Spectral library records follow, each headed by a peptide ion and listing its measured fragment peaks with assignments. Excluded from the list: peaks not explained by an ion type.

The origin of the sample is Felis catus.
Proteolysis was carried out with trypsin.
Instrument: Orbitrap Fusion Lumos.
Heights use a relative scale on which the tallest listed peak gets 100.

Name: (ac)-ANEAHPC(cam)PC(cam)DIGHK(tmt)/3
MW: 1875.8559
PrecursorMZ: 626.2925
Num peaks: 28
102.055 7 imm E
110.071 81 imm H
114.055 13 b1
228.097 26 b2
230.095 15 PC(cam)-CO internal
230.169 100 tag ion
235.119 10 HP internal
244.092 22 NE internal
257.170 54 y2++
258.090 30 PC(cam) internal
285.681 28 y3++
342.222 20 y4++
357.140 47 b3
373.117 21 PC(cam)D internal
376.275 87 y1
428.175 24 b4
513.334 42 y2
528.278 71 y7++
565.236 32 b5
570.355 84 y3
608.293 39 y8++
630.203 16 PC(cam)PC(cam)D internal
656.821 41 y9++
683.441 24 y4
805.287 11 b7-NH3
822.316 15 b7
1055.546 64 y7
1194.424 40 b10
Confidence: 99%

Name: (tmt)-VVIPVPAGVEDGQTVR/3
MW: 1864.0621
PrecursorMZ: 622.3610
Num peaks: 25
102.055 4 imm E
141.102 13 PA-CO internal
169.096 12 PA internal
175.118 13 y1
201.123 17 TV internal
226.118 16 PAG internal
229.117 12 VE internal
230.169 17 tag ion
301.243 5 a1
329.238 9 b1
428.306 31 b2
507.257 3 y10-H2O++
513.395 4 a3
541.390 100 b3
560.313 29 y5
564.784 11 y11++
638.442 10 b4
675.339 14 y6
709.515 9 a5
737.510 46 b5
804.382 26 y7
903.450 7 y8
960.471 34 y9
1031.507 23 y10
1128.559 30 y11
Confidence: 99%